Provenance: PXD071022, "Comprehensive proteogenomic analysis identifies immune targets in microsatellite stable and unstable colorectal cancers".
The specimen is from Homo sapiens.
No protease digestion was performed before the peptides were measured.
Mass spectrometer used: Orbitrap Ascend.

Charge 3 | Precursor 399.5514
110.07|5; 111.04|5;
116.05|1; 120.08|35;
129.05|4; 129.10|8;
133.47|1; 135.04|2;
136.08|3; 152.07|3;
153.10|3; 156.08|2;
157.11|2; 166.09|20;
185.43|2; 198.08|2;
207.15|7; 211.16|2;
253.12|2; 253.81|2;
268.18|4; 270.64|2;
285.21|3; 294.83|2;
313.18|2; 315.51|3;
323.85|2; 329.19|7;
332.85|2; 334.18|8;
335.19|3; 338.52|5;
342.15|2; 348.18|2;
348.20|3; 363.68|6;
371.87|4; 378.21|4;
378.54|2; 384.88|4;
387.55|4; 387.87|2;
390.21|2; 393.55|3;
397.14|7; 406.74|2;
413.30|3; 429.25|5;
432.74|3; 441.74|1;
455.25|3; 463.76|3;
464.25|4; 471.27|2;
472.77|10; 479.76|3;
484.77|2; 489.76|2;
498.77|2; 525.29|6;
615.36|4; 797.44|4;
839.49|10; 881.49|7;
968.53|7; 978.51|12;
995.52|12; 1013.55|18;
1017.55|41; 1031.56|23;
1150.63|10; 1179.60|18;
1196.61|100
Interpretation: RKKSDKNSSF 0.99
Mods: none; Molecular formula: C50H85N17O17; Theoretical neutral mass: 1195.6309 Da; Error: +1.2 ppm; Bonds covered: 6 of 9; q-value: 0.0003; Protein: Chromosome-associated kinesin KIF4A (KIF4A, O95239); Location: 223-232; Observed mass: 1195.632 Da; Residues the ladder does not order: R1-K2, S4-D5, K6-N7
Peak identities: {"y1+": 166.09, "y2+": 253.12, "b2+": 285.21, "b3+": 413.30, "b3++": 207.15, "b5+": 615.36, "b7++": 429.25, "b8++": 472.77, "b9+": 1031.56, "b2-NH3+": 268.18, "b7-H2O+": 839.49, "b8-H2O++": 463.76, "b8-NH3++": 464.25, "b9-H2O+": 1013.55, "precursor-H2O+++": 393.55, "immonium F": 120.08}